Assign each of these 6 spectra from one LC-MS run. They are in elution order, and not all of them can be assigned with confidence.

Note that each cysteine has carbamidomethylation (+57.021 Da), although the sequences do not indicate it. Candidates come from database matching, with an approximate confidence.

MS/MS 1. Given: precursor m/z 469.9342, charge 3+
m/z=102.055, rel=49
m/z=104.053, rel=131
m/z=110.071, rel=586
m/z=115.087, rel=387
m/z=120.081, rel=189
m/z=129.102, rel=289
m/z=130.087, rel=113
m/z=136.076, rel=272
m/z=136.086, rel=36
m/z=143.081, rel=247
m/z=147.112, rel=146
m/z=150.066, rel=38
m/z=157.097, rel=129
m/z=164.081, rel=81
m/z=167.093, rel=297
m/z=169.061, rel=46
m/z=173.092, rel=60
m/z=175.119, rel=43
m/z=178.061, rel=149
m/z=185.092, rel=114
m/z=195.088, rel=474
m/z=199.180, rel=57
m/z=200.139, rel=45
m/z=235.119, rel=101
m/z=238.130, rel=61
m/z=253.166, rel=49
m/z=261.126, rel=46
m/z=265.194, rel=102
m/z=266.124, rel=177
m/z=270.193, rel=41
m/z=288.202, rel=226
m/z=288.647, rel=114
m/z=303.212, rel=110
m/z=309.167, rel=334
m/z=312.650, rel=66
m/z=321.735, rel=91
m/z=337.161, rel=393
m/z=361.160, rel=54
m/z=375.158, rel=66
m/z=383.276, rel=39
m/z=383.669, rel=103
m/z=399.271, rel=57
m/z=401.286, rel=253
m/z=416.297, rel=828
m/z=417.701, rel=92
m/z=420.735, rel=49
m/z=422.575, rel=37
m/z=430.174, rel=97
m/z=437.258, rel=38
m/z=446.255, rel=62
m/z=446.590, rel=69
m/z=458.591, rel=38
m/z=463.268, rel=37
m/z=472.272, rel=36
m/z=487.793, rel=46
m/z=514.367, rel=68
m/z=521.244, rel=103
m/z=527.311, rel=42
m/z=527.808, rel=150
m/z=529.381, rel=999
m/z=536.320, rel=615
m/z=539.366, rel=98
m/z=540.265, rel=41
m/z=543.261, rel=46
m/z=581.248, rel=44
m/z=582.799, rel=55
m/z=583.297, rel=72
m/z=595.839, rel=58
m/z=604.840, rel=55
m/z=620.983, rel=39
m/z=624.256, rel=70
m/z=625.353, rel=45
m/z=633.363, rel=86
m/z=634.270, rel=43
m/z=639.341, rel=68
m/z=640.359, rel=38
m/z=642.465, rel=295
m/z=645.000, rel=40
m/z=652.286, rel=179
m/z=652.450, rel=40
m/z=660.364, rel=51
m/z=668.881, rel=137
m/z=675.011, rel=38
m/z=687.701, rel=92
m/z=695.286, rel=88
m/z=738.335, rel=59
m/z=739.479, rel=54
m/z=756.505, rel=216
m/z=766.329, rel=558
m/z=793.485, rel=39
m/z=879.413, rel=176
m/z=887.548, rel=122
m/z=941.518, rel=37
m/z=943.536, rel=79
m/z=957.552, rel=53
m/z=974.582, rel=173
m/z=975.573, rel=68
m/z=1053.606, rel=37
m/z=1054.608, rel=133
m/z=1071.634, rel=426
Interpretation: AAGHPSMNLLLRK (almost certain, 99%)
Modifications: none | Chemical formula: C61H106N20O16S | Calculated mass: 1406.7816 Da | Source protein: Isocitrate dehydrogenase [NAD] subunit alpha, mitochondrial (IDH3A, P50213)
Assignments:
m/z 104.053: Imm-M
m/z 110.071: Imm-H
m/z 115.087: a2
m/z 129.102: y1-H2O
m/z 130.087: y1-NH3
m/z 143.081: b2
m/z 147.112: y1
m/z 157.097: int PS-CO
m/z 167.093: int GH-CO
m/z 185.092: int PS
m/z 195.088: int GH
m/z 200.139: y3-NH3++
m/z 235.119: int HP
m/z 261.126: b6++
m/z 265.194: y4++
m/z 266.124: int AGH
m/z 270.193: int LR
m/z 303.212: y2
m/z 309.167: a4
m/z 321.735: y5++
m/z 337.161: b4
m/z 375.158: b8-NH3++
m/z 383.276: int LLR
m/z 383.669: b8++
m/z 399.271: y3-NH3
m/z 416.297: y3
m/z 422.575: y11+++
m/z 430.174: int PSMN
m/z 446.255: y12+++
m/z 446.590: y12+++ 13C
m/z 487.793: y8++
m/z 521.244: b6
m/z 527.311: y9-H2O++
m/z 527.808: y9-NH3++
m/z 529.381: y4
m/z 536.320: y9++
m/z 543.261: int PSMNL
m/z 595.839: y10-H2O++
m/z 633.363: y11++
m/z 634.270: b7-H2O
m/z 642.465: y5
m/z 652.286: b7
m/z 660.364: y12-NH3++
m/z 668.881: y12++
m/z 738.335: a8
m/z 739.479: y6-NH3
m/z 756.505: y6
m/z 766.329: b8
m/z 879.413: b9
m/z 887.548: y7
m/z 957.552: y8-NH3
m/z 974.582: y8
m/z 1054.608: y9-NH3
m/z 1071.634: y9

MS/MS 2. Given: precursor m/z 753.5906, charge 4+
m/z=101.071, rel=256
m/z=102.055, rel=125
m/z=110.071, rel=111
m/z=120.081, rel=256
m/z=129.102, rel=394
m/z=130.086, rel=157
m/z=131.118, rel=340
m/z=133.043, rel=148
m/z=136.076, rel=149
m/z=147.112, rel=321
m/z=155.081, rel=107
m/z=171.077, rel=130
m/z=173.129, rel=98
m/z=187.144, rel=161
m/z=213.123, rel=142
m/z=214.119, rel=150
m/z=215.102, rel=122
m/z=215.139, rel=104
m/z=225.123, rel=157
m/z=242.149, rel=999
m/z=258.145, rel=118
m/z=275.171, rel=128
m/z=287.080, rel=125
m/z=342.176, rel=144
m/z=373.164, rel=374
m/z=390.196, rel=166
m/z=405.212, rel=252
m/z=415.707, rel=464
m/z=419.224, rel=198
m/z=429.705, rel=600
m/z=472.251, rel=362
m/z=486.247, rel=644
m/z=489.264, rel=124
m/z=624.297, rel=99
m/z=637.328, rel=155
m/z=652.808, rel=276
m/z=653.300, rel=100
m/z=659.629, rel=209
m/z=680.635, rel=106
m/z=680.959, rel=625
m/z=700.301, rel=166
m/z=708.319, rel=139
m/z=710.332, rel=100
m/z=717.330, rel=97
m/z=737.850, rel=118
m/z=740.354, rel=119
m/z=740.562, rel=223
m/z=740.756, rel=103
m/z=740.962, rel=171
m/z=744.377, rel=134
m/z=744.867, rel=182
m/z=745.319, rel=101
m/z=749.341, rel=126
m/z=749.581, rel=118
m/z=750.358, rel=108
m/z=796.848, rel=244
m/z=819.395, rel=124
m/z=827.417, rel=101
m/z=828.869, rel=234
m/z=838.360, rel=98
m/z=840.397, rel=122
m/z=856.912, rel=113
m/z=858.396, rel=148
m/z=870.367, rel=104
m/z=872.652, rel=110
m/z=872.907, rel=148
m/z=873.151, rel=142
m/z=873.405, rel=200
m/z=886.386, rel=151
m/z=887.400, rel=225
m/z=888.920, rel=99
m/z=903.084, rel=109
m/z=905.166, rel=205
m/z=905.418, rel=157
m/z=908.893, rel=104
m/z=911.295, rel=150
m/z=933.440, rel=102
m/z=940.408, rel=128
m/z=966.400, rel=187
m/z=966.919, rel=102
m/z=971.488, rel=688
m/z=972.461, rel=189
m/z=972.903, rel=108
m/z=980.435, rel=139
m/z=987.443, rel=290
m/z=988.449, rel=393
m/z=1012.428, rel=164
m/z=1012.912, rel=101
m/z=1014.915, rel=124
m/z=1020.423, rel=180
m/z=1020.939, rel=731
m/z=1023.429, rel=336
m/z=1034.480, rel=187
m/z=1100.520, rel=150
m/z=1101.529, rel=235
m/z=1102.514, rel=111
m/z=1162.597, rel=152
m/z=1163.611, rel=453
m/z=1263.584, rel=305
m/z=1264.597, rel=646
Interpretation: GSCFHRIIPGFM(ox)CQGGDFTRHN(deam)GTGGK (more likely than not, 65%); alternatively GSCFHRIIP(ox)GFMCQGGDFTRHN(deam)GTGGK (less likely, 20%); alternatively something unlisted (less likely, 15%)
Source protein: Peptidyl-prolyl cis-trans isomerase A (PPIA, P62937)
Assignments for the leading candidate:
m/z 101.071: Imm-Q
m/z 110.071: Imm-H
m/z 120.081: Imm-F
m/z 129.102: y1-H2O
m/z 130.086: y1-NH3
m/z 133.043: Imm-C(cam)
m/z 147.112: y1
m/z 287.080: b3-H2O
m/z 373.164: b6++
m/z 419.224: y5
m/z 429.705: b7++
m/z 486.247: b8++
m/z 624.297: y12++
m/z 652.808: y13++
m/z 653.300: y7-H2O
m/z 680.959: y19+++
m/z 708.319: y14-NH3++
m/z 710.332: b12++
m/z 717.330: a6
m/z 745.319: b6
m/z 749.341: parent-NH3++++
m/z 796.848: y15++
m/z 827.417: y8
m/z 838.360: y16-CH4SO++
m/z 840.397: b7-H2O
m/z 858.396: b7
m/z 870.367: y16++
m/z 903.084: y24+++
m/z 971.488: b8
m/z 1012.428: y19-NH3++
m/z 1020.939: y19++

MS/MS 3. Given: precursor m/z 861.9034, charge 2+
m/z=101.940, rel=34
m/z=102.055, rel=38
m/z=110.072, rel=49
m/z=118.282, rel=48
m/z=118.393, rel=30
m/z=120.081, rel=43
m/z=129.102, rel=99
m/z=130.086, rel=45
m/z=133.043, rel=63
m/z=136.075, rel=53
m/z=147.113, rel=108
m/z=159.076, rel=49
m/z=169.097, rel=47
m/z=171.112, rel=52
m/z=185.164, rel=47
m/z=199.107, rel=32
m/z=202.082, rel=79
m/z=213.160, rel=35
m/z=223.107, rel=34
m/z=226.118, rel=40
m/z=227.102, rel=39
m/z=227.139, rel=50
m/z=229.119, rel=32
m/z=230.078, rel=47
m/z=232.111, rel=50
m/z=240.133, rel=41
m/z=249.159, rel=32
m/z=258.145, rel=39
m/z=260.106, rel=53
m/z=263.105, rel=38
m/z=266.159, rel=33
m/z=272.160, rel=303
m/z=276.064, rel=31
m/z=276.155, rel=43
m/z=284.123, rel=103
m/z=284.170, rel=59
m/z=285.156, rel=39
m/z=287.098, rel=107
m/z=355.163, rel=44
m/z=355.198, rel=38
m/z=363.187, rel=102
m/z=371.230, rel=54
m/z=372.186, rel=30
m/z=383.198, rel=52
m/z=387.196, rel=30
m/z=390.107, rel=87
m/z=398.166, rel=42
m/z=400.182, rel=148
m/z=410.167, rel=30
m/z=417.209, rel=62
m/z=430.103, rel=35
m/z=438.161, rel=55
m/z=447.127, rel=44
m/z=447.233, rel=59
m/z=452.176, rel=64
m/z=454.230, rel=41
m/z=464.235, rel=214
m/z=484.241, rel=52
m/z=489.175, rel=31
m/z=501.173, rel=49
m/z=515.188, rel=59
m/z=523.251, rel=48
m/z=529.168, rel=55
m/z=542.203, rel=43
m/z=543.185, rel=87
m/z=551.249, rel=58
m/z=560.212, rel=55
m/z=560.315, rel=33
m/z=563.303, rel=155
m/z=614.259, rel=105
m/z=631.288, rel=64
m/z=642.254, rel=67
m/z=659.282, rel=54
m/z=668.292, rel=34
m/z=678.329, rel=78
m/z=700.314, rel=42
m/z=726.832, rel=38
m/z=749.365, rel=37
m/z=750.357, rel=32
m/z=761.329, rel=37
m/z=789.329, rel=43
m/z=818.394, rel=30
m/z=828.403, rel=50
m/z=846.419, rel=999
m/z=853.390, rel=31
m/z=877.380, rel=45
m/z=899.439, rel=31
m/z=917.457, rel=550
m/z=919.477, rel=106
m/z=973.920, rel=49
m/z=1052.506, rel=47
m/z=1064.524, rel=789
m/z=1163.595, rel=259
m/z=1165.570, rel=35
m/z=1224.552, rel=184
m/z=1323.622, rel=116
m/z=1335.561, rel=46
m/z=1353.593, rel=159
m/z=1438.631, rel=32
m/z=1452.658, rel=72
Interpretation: LGNN(deam)CVFAPADVTSEK (highly likely, 90%); alternatively LGN(deam)NCVFAPADVTSEK (less likely, 10%)
Modifications: deamidation on N4 | Chemical formula: C73H115N19O27S | Calculated mass: 1721.7931 Da | Source protein: 3-hydroxyacyl-CoA dehydrogenase type-2 (HSD17B10, Q99714)
Assignments for the leading candidate:
m/z 102.055: Imm-E
m/z 120.081: Imm-F
m/z 129.102: y1-H2O
m/z 130.086: y1-NH3
m/z 133.043: Imm-C(cam)
m/z 147.113: y1
m/z 169.097: int AP
m/z 171.112: b2
m/z 202.082: int NN(deam)-CO
m/z 230.078: int NN(deam)
m/z 232.111: int CV-CO
m/z 240.133: int APA
m/z 258.145: y2-H2O
m/z 260.106: int CV
m/z 276.064: int N(deam)C
m/z 276.155: y2
m/z 284.123: int PAD
m/z 285.156: b3
m/z 287.098: int GNN(deam)
m/z 355.163: int APAD
m/z 363.187: y3
m/z 372.186: a4
m/z 390.107: int NN(deam)C
m/z 400.182: b4
m/z 447.127: int GNN(deam)C
m/z 464.235: y4
m/z 484.241: int PADVT
m/z 489.175: int NN(deam)CV
m/z 542.203: b5-H2O
m/z 543.185: b5-NH3
m/z 560.212: b5
m/z 563.303: y5
m/z 631.288: a6
m/z 642.254: b6-NH3
m/z 659.282: b6
m/z 678.329: y6
m/z 749.365: y7
m/z 789.329: b7-NH3
m/z 828.403: y8-H2O
m/z 846.419: y8
m/z 853.390: parent-NH3++
m/z 877.380: b8
m/z 899.439: y9-H2O
m/z 917.457: y9
m/z 1064.524: y10
m/z 1163.595: y11
m/z 1323.622: y12

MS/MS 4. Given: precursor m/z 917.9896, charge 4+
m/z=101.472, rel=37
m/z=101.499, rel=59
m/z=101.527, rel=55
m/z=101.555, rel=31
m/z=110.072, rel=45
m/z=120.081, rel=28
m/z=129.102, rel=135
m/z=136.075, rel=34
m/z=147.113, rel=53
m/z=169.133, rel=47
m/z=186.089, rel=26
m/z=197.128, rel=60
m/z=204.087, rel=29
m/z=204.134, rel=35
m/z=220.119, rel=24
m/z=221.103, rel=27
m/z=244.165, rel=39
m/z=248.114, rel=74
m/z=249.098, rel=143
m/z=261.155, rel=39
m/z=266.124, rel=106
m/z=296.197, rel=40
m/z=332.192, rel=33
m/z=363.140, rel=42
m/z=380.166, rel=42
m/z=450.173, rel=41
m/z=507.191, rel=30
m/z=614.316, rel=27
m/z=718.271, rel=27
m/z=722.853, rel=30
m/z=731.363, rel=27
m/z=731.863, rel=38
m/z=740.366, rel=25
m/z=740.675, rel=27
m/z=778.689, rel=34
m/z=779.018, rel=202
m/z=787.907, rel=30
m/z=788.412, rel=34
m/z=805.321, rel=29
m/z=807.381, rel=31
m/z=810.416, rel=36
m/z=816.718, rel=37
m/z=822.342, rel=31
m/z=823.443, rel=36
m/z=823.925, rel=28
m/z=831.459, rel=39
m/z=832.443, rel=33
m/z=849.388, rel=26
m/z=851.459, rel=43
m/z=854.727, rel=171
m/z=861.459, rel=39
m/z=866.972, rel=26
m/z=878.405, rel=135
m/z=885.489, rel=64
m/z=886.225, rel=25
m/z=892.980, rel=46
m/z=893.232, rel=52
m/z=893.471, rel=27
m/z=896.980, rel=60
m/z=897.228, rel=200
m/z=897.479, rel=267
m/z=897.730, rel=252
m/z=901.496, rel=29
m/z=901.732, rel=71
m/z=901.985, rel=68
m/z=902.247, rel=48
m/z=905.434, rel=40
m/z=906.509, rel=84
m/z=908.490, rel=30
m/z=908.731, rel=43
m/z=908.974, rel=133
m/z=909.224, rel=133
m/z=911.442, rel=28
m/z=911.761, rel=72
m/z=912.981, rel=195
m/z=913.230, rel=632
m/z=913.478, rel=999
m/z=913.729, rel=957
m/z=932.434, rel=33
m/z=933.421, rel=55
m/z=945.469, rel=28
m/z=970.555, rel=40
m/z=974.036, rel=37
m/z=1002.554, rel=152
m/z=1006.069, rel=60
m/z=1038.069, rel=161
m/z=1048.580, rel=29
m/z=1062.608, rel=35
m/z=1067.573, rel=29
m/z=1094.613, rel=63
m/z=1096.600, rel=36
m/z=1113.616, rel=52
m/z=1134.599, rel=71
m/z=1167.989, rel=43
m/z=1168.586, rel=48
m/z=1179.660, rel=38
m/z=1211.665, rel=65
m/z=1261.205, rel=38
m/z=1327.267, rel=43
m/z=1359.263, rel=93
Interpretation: QHNSGPNSKPVVSFIAGLTAPP(ox)GRRMGHAGAIIAGGK isolated at M+2 (more likely than not, 75%); alternatively QHNSGPNSKPVVSFIAGLTAPPGRRM(ox)GHAGAIIAGGK isolated at M+2 (less likely, 15%); alternatively QHNSGPNSKPVVSFIAGLTAP(ox)PGRRMGHAGAIIAGGK isolated at M+2 (less likely, 5%)
Source protein: Succinate--CoA ligase [ADP/GDP-forming] subunit alpha, mitochondrial (SUCLG1, P53597)
Assignments for the leading candidate:
m/z 110.072: Imm-H
m/z 120.081: Imm-F
m/z 129.102: y1-H2O
m/z 147.113: y1
m/z 186.089: int AGG
m/z 204.134: y2
m/z 248.114: b2-H2O
m/z 249.098: b2-NH3
m/z 261.155: y3
m/z 266.124: b2
m/z 296.197: int PVV
m/z 332.192: y4
m/z 363.140: b3-NH3
m/z 380.166: b3
m/z 450.173: b4-NH3
m/z 507.191: b5-NH3
m/z 614.316: b12-H2O++
m/z 731.363: b14-H2O++
m/z 731.863: b14-NH3++
m/z 740.366: b14++
m/z 787.907: b15-H2O++
m/z 788.412: b15-NH3++
m/z 805.321: b8-NH3
m/z 810.416: b24+++
m/z 822.342: b8
m/z 823.925: b16-NH3++
m/z 831.459: y17++
m/z 832.443: b16++
m/z 866.972: y18++
m/z 906.509: y28+++
m/z 908.490: b18-H2O++
m/z 908.974: b18-NH3++
m/z 912.981: parent-H2O++++
m/z 913.230: parent-NH3++++
m/z 913.478: parent-NH3++++ 13C
m/z 913.729: parent-NH3++++ 13C2
m/z 932.434: b9-H2O
m/z 933.421: b9-NH3
m/z 974.036: y20++
m/z 1002.554: y21++
m/z 1038.069: y22++
m/z 1048.580: y32+++
m/z 1067.573: y33+++
m/z 1094.613: y23++
m/z 1096.600: y34+++
m/z 1134.599: y35+++
m/z 1211.665: y25++
m/z 1261.205: y26++
m/z 1359.263: y28++

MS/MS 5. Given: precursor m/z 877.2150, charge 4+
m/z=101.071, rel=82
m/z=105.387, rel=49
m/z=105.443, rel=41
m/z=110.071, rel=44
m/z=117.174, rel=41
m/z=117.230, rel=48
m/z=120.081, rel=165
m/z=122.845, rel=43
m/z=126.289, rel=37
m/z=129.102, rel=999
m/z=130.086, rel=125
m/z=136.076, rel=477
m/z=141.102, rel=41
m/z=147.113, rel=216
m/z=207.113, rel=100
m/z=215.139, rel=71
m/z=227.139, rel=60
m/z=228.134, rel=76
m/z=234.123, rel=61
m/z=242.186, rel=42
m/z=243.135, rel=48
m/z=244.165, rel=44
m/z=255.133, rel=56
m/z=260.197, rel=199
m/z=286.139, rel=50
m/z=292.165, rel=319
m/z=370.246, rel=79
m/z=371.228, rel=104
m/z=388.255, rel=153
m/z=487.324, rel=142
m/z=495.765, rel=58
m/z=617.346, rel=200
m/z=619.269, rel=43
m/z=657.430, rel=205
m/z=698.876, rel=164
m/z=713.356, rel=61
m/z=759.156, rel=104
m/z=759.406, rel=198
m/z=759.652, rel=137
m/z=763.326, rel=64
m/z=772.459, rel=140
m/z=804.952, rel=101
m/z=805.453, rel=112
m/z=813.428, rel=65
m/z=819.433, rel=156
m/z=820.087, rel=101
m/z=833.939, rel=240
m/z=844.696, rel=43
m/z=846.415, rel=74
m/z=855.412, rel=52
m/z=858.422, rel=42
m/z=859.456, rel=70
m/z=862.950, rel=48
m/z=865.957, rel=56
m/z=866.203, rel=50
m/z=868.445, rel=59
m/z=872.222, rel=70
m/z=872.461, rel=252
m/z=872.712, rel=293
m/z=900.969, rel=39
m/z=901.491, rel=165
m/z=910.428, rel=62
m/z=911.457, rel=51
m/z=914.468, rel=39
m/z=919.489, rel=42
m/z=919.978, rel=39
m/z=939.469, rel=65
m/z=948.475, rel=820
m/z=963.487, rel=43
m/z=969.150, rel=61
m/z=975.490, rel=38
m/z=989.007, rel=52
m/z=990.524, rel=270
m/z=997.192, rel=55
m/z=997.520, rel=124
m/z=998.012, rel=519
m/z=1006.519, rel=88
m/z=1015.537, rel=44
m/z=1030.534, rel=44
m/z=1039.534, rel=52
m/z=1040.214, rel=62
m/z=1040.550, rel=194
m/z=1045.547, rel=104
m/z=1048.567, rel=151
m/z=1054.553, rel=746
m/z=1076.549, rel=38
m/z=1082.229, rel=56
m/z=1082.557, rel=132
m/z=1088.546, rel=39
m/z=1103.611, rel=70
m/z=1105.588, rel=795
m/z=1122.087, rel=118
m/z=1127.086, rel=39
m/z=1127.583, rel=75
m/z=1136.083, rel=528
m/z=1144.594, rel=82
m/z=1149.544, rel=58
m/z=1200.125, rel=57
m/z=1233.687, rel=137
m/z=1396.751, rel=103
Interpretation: ELLDTRIRPTVQEDGGDVIYKGFEDGIVQLK isolated at M+2 (almost certain, 99%)
Modifications: none | Chemical formula: C155H251N41O51 | Calculated mass: 3502.8308 Da | Source protein: NFU1 iron-sulfur cluster scaffold homolog, mitochondrial (NFU1, Q9UMS0)
Assignments:
m/z 101.071: Imm-Q
m/z 120.081: Imm-F
m/z 129.102: y1-H2O
m/z 130.086: y1-NH3
m/z 136.076: Imm-Y
m/z 147.113: y1
m/z 215.139: a2
m/z 228.134: int VQ
m/z 242.186: y2-H2O
m/z 243.135: b2
m/z 244.165: y4++
m/z 260.197: y2
m/z 286.139: int DGI
m/z 292.165: int YK
m/z 370.246: y3-H2O
m/z 371.228: y3-NH3
m/z 388.255: y3
m/z 487.324: y4
m/z 617.346: y11++
m/z 657.430: y6
m/z 698.876: y12++
m/z 772.459: y7
m/z 804.952: y14++
m/z 805.453: y14++ 13C
m/z 819.433: b22+++
m/z 833.939: b14++
m/z 868.445: b23+++
m/z 872.461: parent-NH3++++
m/z 872.712: parent-NH3++++ 13C
m/z 901.491: y8
m/z 919.489: y17++
m/z 939.469: b17-H2O++
m/z 948.475: b17++
m/z 989.007: b18-H2O++
m/z 998.012: b18++
m/z 1006.519: b27+++
m/z 1039.534: b28+++
m/z 1045.547: b19-H2O++
m/z 1048.567: y9
m/z 1054.553: b19++
m/z 1082.229: b29+++
m/z 1082.557: b29+++ 13C
m/z 1105.588: y10
m/z 1127.086: b20-H2O++
m/z 1127.583: b20-H2O++ 13C
m/z 1136.083: b20++
m/z 1200.125: b21++
m/z 1233.687: y11
m/z 1396.751: y12

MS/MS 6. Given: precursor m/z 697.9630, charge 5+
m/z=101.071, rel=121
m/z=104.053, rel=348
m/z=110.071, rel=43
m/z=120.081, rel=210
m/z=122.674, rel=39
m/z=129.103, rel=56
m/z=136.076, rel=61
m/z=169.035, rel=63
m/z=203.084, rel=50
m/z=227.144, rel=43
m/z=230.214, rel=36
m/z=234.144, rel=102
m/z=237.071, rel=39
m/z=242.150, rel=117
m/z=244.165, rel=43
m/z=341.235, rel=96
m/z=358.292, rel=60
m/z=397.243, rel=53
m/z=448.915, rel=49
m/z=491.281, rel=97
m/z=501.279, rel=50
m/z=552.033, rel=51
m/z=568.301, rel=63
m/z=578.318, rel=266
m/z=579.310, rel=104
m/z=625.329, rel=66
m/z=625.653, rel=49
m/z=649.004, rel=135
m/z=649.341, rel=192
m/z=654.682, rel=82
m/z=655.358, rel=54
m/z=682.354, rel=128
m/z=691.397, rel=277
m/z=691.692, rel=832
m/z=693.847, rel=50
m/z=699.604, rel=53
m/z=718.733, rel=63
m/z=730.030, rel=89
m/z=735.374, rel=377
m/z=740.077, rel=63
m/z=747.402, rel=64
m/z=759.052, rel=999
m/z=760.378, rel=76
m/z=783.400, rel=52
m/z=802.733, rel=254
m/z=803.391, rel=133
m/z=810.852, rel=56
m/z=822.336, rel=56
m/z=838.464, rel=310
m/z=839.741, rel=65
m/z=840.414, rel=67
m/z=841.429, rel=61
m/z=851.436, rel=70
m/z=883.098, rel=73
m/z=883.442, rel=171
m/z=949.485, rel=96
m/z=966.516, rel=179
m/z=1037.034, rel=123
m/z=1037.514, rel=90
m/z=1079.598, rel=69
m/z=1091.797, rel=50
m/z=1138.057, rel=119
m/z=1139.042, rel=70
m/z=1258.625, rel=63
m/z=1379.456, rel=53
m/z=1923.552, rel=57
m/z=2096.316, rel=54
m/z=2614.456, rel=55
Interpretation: SYLRLRPDRVAMQDATAQMAMLQFISSGLSK isolated at M+1 (highly likely, 90%)
Modifications: none | Chemical formula: C150H250N44O45S3 | Calculated mass: 3483.7789 Da | Source protein: Aconitate hydratase, mitochondrial (ACO2, Q99798)
Assignments:
m/z 101.071: Imm-Q
m/z 104.053: Imm-M
m/z 120.081: Imm-F
m/z 129.103: y1-H2O
m/z 136.076: Imm-Y
m/z 203.084: int AM
m/z 234.144: y2
m/z 242.150: int LQ
m/z 491.281: y5
m/z 501.279: b8++
m/z 578.318: y6
m/z 625.329: b16+++
m/z 649.004: b17+++
m/z 649.341: b17+++ 13C
m/z 691.397: y7
m/z 691.692: b18+++
m/z 735.374: b19+++
m/z 759.052: b20+++
m/z 802.733: b21+++
m/z 838.464: y8
m/z 840.414: b22+++
m/z 851.436: b14++
m/z 883.098: b23+++
m/z 883.442: y17-H2O++
m/z 949.485: y9-NH3
m/z 966.516: y9
m/z 1037.034: b18++
m/z 1079.598: y10
m/z 1138.057: b20++

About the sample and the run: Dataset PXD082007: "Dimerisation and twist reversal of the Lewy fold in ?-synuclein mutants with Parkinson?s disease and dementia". The sample was sourced from Homo sapiens. Protease for the digest: trypsin. Fragment ions were generated by HCD.